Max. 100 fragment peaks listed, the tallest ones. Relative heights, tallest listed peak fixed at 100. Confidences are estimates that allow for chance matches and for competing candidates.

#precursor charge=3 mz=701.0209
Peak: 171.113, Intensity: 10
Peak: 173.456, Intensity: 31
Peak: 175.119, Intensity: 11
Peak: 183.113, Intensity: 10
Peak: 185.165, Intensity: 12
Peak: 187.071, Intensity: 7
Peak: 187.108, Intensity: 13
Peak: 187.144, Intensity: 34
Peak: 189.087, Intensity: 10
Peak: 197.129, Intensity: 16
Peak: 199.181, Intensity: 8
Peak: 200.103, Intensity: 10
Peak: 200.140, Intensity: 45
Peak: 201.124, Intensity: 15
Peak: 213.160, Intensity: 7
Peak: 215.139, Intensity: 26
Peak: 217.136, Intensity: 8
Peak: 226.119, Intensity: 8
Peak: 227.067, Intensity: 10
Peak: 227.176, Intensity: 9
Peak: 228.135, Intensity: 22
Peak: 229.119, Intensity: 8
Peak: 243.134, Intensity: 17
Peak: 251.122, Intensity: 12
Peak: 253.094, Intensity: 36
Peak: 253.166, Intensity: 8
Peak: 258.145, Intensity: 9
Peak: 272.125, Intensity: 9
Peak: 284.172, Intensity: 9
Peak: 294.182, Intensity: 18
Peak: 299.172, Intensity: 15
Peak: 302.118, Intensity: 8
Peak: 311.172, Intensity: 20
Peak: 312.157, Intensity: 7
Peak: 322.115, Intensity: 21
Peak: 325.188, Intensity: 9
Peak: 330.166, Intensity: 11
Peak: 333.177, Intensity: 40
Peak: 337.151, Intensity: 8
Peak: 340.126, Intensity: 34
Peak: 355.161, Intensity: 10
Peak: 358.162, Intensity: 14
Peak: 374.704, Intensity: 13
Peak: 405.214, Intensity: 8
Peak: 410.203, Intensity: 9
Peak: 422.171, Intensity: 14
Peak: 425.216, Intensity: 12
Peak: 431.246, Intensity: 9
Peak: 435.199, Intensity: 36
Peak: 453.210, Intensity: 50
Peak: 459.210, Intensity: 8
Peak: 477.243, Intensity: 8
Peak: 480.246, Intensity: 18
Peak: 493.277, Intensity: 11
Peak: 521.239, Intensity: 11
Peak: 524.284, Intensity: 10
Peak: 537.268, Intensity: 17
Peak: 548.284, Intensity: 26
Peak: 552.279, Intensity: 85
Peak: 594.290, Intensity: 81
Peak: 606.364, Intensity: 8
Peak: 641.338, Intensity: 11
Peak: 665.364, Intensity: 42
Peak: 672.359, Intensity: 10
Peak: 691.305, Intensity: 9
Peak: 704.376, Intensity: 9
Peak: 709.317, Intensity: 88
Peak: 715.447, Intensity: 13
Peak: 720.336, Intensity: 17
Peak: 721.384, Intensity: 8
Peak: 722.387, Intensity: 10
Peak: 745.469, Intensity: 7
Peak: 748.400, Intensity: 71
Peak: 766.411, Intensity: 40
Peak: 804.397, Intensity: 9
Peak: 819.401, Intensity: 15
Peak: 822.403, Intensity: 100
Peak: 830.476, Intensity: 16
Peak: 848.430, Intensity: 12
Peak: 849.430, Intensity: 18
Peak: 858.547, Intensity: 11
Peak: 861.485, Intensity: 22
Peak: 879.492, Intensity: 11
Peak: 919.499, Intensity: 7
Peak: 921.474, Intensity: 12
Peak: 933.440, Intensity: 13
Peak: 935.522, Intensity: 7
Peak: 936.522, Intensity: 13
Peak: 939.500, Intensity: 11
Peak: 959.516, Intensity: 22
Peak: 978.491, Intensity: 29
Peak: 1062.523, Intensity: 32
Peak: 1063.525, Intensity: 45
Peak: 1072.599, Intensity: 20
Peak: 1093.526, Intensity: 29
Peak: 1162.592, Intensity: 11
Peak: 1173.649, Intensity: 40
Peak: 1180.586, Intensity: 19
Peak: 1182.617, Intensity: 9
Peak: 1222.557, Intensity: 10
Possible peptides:
- DHSLVITLEDGVLDGGFGEK (confidence 0.50)
- DHSIVITLEDGVLDGGFGEK (confidence 0.50)
The sequence fits with Ile and with Leu.
Neutral mass: 2100.041 Da
Peak annotations (first sequence): {"y8": 822.403, "y7": 709.317, "b5": 552.279, "y6": 594.290, "b7-H2O": 748.400, "b4": 453.210, "b6": 665.364, "b7": 766.411, "y3": 333.177, "b4-H2O": 435.199, "b2": 253.094, "int. IT-CO": 187.144, "b3": 340.126, "y10": 978.491, "y11": 1093.526, "int. IT": 215.139, "b8-H2O": 861.485, "b3-H2O": 322.115, "b11": 1180.586, "y4": 480.246, "y5": 537.268, "int. LE": 243.134, "int. IT-H2O": 197.129, "int. SL": 201.124, "int. LED": 358.162, "b7-H2O^2": 374.704, "int. LV-CO": 185.165, "y9": 921.474, "a4": 425.216, "b8": 879.492, "int. SL-H2O": 183.113, "a5": 524.284, "y7^2": 355.161, "y12": 1222.557, "y2-H2O": 258.145, "y7-H2O": 691.305, "int. DGV": 272.125, "b8-H2O^2": 431.246, "y8-H2O": 804.397, "int. LD": 229.119, "int. TLED": 459.210, "int. GE": 187.071, "int. LV": 213.160}

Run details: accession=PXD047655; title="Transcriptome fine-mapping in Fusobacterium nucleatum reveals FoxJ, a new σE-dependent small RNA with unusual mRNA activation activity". The analysed material came from Fusobacterium nucleatum subsp. nucleatum ATCC 23726. Recorded for this sample: strain: ATCC 23726; material: cells; genome: NZ_CP028109.1. Enzymatic digestion was performed using trypsin. MS2 spectra: HCD, acquired on Orbitrap Fusion.